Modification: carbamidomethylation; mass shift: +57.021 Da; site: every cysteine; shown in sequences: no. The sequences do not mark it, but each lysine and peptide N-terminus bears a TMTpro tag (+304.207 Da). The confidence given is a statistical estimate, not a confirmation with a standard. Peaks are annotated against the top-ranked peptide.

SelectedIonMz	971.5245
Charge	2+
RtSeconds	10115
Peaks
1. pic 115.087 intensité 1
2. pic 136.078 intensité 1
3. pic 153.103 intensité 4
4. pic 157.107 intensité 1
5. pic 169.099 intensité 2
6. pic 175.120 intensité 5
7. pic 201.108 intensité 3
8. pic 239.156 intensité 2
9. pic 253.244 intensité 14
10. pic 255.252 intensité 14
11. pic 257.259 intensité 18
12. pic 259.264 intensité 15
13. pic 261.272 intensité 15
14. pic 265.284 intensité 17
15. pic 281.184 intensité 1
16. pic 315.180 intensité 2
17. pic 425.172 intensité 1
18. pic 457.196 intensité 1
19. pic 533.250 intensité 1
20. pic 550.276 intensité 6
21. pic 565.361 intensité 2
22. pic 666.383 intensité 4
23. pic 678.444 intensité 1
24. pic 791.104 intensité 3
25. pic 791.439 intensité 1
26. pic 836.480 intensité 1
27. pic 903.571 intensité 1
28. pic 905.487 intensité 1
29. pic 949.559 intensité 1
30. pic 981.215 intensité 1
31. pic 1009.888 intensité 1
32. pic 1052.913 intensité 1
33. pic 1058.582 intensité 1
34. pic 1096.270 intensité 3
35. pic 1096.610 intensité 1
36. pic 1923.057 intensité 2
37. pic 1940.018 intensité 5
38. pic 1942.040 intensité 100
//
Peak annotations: y1 at 175.120, y4 at 550.276, b3 at 666.383, b5 at 836.480, b6 at 949.559, y1-H2O at 157.107, y4-NH3 at 533.250, p at 1942.040
Best match: FVDIGINLTDPMFR
Est. probability: 0.90
Mods: only the fixed ones
Chemical formula: C83[13C]7H141N19[15N]2O24S
Explained intensity: 47%
Bond coverage: 5 of 13
Neutral mass: 1941.034 Da
Order taken from the database: F1-D3, I4-G5, N7-D10, P11-F13

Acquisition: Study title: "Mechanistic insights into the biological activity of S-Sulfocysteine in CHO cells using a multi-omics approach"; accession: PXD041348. The sample under study is from Cricetulus griseus. Experimental condition: run type: fraction series; strain: CHO-K1 GS; material: cells; extract: tryptic peptides, high pH reversed-phase fraction; fraction: fraction 4. Proteins were cut into peptides with trypsin. The spectra were recorded on timsTOF Pro.